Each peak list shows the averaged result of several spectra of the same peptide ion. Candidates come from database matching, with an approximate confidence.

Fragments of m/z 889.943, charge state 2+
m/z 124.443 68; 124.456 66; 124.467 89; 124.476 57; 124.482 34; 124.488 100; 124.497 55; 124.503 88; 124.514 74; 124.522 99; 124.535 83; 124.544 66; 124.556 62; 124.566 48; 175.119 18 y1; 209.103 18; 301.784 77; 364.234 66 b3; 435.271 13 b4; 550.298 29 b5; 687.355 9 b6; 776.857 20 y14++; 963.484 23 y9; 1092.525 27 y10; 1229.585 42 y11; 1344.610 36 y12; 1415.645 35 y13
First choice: ILHADHEQNASTSTVR (prob. 90%)
Mods: none | Molecular formula: C73H119N25O27 | Calculated mass: 1777.8707 Da | Explained intensity: 23% | Bonds covered: 7 of 15 | Organism: Escherichia coli | Order not fixed by the main ion series: Q8-V15

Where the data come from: The sample comes from Escherichia coli. How were the ions fragmented? By HCD.